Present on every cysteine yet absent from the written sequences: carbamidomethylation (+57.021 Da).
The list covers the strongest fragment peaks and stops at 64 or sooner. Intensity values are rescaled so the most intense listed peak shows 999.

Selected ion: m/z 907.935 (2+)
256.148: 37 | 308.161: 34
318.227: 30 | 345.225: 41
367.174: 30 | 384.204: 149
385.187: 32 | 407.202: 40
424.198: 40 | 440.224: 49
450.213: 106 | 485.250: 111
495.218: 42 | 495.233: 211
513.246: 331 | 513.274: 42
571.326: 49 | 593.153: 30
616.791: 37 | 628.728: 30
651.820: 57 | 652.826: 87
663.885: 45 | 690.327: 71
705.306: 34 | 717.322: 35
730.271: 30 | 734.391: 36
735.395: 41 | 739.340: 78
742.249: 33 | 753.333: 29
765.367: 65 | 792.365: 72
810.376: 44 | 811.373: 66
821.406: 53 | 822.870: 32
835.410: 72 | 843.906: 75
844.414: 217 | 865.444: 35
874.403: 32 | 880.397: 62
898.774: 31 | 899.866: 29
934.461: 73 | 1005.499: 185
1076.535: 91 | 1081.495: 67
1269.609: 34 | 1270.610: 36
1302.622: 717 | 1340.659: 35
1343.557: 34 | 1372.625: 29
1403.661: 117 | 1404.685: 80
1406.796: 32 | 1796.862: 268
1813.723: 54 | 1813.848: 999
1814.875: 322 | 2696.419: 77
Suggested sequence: AGPWTPEAAAEYPEAVR 99%
Share of listed intensity explained: 44%
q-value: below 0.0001
Source protein: Betaine-homocysteine methyltransferase (bhmt, A0A8C9YHS9)
Protein positions: 60-76
Observed mass: 1813.855 Da
Residues the ladder does not order: A1-G2, P3-W4, P6-E7, A10-E11, P13-E14, A15-R17
Fragment annotation:
y3	345.23
y5	571.33
y6	734.39
y8	934.46
y9	1005.50
y10	1076.54
y12	1302.62
y12^2+	651.82
y13	1403.66
y15^2+	843.91
b5	513.25
b7	739.34
b8	810.38
b11	1081.50
b5-H2O	495.23
b8-H2O	792.37
a5	485.25
precursor	1814.88
int. PWT-H2O	367.17
int. PWT	385.19

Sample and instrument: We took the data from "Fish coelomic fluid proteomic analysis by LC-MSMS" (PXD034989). Enzyme: trypsin. Source instrument: timsTOF Pro.